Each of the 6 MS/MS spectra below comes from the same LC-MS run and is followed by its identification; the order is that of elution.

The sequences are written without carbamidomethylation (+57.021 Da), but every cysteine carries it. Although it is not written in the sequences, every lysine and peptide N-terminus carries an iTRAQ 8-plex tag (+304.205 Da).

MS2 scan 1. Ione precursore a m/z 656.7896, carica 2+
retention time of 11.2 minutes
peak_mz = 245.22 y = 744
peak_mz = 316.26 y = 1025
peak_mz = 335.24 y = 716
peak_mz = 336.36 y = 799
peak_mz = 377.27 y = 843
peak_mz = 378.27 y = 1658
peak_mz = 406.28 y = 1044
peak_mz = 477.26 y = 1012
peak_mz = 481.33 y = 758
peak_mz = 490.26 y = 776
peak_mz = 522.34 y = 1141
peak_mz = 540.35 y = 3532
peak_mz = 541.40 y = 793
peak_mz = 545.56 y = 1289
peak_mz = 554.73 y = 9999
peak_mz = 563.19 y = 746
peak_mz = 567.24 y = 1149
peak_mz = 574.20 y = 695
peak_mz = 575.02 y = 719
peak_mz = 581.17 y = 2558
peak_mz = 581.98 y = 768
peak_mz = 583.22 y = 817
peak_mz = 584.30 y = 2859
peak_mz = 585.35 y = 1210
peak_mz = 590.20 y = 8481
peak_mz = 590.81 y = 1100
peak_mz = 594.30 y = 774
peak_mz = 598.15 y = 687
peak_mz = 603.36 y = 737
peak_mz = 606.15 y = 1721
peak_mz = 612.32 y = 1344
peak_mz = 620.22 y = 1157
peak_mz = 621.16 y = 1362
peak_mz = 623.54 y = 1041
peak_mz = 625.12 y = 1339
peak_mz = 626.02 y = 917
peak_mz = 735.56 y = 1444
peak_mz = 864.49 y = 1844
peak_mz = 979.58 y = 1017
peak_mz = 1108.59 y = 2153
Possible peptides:
- TAEEEDEAD: fairly confident, 90%
Mods: only the fixed ones; Mass error: +1.9 ppm; Explained intensity: 20%
Interpreted peaks:
| m/z | ion |
|---|---|
| 1108.59 | b7 |
| 864.49 | b5 |
| 606.15 | b3 |
| 378.27 | a1 |
| 735.56 | b4 |
| 406.28 | b1 |
| 316.26 | y3-H2O |
| 979.58 | b6 |
| 477.26 | b2 |

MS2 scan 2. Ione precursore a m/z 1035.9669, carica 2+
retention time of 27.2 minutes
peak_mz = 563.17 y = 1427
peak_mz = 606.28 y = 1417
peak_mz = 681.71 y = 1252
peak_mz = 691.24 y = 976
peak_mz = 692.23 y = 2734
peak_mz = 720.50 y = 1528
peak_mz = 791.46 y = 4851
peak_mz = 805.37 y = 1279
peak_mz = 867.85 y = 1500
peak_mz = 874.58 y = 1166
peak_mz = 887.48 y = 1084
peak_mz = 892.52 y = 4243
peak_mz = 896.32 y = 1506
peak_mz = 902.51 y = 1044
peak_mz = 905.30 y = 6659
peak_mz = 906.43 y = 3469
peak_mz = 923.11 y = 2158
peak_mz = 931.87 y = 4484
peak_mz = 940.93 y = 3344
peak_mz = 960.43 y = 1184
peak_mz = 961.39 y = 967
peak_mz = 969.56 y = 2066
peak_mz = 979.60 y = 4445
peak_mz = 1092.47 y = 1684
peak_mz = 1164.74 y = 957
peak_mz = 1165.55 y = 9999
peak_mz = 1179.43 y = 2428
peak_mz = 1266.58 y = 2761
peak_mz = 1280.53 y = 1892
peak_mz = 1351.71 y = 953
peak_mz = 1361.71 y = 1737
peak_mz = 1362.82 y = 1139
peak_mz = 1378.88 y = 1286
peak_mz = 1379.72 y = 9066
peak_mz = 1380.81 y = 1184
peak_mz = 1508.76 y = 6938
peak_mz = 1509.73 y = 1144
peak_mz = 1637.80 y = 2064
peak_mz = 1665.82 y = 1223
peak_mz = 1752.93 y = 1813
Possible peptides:
- TAENATSGETLEEN[Deamidated]GAGD: fairly confident, 95%
Mods: deamidation on N14; Mass error: +0.6 ppm; Explained intensity: 70%
Interpreted peaks:
| m/z | ion |
|---|---|
| 1165.55 | b9 |
| 1379.72 | b11 |
| 1508.76 | b12 |
| 791.46 | b5 |
| 979.60 | b7 |
| 892.52 | b6 |
| 906.43 | y9 |
| 1266.58 | b10 |
| 692.23 | y7 |
| 1179.43 | y12 |
| 1637.80 | b13 |
| 1280.53 | y13 |
| 1752.93 | b14 |
| 1361.71 | b11-H2O |
| 1092.47 | y11 |
| 720.50 | b4 |
| 563.17 | y6 |
| 606.28 | b3 |
| 805.37 | y8 |
| 1665.82 | y17 |
| 1380.81 | b11+i |
| 874.58 | b6-H2O |
| 1509.73 | b12+i |
| 1362.82 | b11-H2O+i |
| 1351.71 | y14 or a11 |

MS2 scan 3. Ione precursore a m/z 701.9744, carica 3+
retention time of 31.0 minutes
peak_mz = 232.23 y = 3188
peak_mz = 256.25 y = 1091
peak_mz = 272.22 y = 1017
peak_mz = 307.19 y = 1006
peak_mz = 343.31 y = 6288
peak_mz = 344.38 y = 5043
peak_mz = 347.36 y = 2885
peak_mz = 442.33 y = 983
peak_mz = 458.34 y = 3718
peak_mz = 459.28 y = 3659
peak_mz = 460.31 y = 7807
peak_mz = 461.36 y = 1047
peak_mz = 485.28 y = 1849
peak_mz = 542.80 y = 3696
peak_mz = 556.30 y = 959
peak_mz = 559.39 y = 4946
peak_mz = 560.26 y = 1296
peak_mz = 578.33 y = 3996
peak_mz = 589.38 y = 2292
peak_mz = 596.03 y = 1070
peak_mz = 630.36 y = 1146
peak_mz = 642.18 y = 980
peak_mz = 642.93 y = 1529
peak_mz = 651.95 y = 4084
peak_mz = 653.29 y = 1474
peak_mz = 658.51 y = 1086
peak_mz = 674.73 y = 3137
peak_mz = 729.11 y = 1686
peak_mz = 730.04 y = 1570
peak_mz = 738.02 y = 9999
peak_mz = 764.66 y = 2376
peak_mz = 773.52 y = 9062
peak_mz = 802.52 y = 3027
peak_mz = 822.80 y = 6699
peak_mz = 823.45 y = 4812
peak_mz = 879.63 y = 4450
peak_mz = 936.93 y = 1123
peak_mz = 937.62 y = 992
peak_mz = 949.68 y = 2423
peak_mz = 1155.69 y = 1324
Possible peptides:
- DAEDAM[Dioxidation]DAM[Oxidation]DGAVLDGR: fairly confident, 85%
- something else: doubtful, 15%
Mods: dioxidation on M6 and oxidation on M9; Mass error: -1.2 ppm; Explained intensity: 62%
Interpreted peaks:
| m/z | ion |
|---|---|
| 738.02 | b11^2 |
| 773.52 | b12^2 |
| 460.31 | y4 |
| 822.80 | b13^2 |
| 559.39 | y5 |
| 879.63 | b14^2 |
| 651.95 | b9^2 |
| 578.33 | b8^2 |
| 232.23 | y2 |
| 802.52 | y8 |
| 347.36 | y3 |
| 764.66 | b12-H2O^2 |
| 485.28 | b6^2 |
| 729.11 | b11-H2O^2 |
| 642.93 | b9-H2O^2 |
| 1155.69 | b8 |
| 560.26 | y5+i |
| 630.36 | y6 |
| 936.93 | b15^2 |
| 461.36 | y4+i |
| 442.33 | y4-H2O |

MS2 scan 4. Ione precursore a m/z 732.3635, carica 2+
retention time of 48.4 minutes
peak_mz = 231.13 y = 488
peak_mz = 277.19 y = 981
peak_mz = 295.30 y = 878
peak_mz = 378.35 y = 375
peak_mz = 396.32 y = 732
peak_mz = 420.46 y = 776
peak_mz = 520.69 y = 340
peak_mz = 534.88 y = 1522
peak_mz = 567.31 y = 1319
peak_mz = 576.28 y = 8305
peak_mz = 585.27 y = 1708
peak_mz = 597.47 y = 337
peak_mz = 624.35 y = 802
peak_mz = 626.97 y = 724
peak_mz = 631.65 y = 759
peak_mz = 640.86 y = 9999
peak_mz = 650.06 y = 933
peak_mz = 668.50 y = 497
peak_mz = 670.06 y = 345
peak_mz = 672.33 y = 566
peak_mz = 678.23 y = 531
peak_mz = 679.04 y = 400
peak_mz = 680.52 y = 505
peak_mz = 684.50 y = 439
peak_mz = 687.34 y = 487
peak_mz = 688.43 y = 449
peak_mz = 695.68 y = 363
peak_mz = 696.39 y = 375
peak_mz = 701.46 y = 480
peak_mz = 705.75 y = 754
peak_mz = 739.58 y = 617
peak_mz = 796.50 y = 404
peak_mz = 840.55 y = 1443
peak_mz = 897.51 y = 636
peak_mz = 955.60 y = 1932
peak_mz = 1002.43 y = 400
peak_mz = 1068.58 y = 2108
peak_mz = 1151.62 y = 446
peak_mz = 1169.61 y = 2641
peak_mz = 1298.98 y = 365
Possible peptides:
- DFTATDLTEF: confident, 99%
Mods: only the fixed ones; Mass error: -0.7 ppm; Explained intensity: 35%
Interpreted peaks:
| m/z | ion |
|---|---|
| 1169.61 | b8 |
| 1068.58 | b7 |
| 955.60 | b6 |
| 840.55 | b5 |
| 567.31 | b2 |
| 277.19 | y2-H2O |
| 295.30 | y2 |
| 624.35 | y5 |
| 420.46 | b1 |
| 396.32 | y3 |
| 897.51 | y8 |
| 739.58 | b4 |
| 668.50 | b3 |
| 1151.62 | b8-H2O |
| 796.50 | y7 |
| 378.35 | y3-H2O |
| 1298.98 | b9 |

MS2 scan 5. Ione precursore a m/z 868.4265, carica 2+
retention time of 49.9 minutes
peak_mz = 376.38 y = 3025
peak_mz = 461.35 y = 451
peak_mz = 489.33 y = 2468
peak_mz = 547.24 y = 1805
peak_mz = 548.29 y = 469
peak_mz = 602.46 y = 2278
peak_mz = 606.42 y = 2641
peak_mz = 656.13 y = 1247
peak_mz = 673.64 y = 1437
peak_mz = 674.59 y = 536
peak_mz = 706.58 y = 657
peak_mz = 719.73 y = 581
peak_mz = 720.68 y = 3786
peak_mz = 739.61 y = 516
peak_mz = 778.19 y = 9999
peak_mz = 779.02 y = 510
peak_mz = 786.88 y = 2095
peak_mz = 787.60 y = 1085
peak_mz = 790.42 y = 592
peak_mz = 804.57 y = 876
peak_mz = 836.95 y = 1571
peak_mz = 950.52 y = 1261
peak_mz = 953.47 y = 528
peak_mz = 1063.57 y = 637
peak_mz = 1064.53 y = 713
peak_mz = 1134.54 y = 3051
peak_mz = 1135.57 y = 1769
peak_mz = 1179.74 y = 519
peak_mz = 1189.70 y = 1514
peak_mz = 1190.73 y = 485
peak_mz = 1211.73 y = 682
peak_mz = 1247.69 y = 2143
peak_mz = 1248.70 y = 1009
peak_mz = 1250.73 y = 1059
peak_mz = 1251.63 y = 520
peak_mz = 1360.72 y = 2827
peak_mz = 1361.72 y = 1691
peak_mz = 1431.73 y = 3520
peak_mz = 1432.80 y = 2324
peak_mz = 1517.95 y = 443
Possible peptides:
- ALLAICAGDVEDY with a sodium ion in place of a proton (+21.982 Da); the site is not settled: fairly confident, 90%
Interpreted peaks:
| m/z | ion |
|---|---|
| 1134.54 | y10 |
| 376.38 | b1 |
| 1360.72 | y12 |
| 489.33 | b2 |
| 602.46 | b3 |
| 1247.69 | y11 |
| 786.88 | b5 |
| 547.24 | y4 |
| 1135.57 | y10+i |
| 1361.72 | y12+i |
| 1189.70 | b9 |
| 673.64 | b4 |
| 950.52 | y8 |
| 1248.70 | y11+i |
| 1063.57 | y9 |
| 790.42 | y7 |
| 674.59 | b4+i |
| 1190.73 | b9+i |
| 548.29 | y4+i |
| 461.35 | a2 |

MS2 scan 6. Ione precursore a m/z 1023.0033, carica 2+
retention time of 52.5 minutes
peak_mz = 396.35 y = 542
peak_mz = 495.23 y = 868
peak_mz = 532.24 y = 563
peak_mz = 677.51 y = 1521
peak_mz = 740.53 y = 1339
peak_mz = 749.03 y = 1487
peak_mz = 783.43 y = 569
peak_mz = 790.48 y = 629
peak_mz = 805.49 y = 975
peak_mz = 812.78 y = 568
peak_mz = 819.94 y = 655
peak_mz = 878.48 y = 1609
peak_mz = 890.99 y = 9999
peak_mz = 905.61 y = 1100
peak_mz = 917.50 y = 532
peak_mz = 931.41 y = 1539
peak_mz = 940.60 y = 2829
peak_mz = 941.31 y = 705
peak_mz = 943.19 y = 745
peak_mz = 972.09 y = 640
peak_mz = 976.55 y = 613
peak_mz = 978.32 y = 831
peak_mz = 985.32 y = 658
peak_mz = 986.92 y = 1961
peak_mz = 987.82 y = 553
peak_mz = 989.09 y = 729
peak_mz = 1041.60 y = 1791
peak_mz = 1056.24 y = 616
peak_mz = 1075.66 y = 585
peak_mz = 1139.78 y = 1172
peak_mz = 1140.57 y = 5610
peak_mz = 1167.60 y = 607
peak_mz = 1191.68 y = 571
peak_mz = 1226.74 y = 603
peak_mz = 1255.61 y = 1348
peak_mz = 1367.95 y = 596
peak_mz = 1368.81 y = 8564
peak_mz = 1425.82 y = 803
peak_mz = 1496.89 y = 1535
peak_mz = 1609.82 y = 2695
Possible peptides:
- EEADEYVDIGALNGVF: confident, 99%
Mods: only the fixed ones; Mass error: -1.1 ppm; Explained intensity: 45%
Interpreted peaks:
| m/z | ion |
|---|---|
| 1368.81 | b9 |
| 1140.57 | b7 |
| 1609.82 | b12 |
| 1041.60 | b6 |
| 878.48 | b5 |
| 1496.89 | b11 |
| 677.51 | y7 |
| 1255.61 | b8 |
| 905.61 | y9 |
| 1425.82 | b10 |
| 790.48 | y8 |
| 1167.60 | y11 |

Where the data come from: Origin (species): Rattus rattus. The sample: material: INS-1E insulinoma cells; strain: INS-1E. enzyme=trypsin. Instrument: LTQ Orbitrap Velos; fragmentation: CID. Expect fragment mass errors of up to 0.5 m/z.